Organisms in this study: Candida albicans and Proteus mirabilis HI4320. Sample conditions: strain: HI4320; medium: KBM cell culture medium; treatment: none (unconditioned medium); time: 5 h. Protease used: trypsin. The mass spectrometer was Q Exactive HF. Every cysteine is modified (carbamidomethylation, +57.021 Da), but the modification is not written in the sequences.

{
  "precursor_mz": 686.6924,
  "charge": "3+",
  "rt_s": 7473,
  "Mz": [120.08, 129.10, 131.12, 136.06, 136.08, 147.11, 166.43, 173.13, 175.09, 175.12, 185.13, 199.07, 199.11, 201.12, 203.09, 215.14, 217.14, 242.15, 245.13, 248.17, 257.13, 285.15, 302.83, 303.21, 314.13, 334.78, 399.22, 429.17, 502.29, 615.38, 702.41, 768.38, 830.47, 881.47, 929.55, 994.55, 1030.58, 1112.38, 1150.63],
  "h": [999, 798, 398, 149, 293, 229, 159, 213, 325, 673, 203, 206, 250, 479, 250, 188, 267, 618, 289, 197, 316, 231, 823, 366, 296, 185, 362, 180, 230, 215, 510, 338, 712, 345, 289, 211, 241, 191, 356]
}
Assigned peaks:
m/z 175.12: y(1) +R
m/z 502.29: y(4) +EVV
m/z 615.38: y(5) +L
m/z 702.41: y(6) +S
m/z 830.47: y(7) +Q
m/z 929.55: y(8) +V
m/z 1030.58: y(9) +T
m/z 203.09: b(2) +MA
m/z 175.09: a(2)
m/z 257.13: int. AGQ
m/z 285.15: int. LGN
m/z 429.17: int. GNEQ
Best candidate: MAGQLGNEQVTVQSLEVVR
Est. probability: 90%
Next best: nothing close
Theoretical neutral mass: 2057.0575 Da
Share of listed intensity explained: 31%
From protein: Large ribosomal subunit protein uL3 (rplC, B4F1I4)
Protein positions: 161-179
Protein's organism: Proteus mirabilis
Stretches of unproven order: M1-A2, G3-V10, E16-V18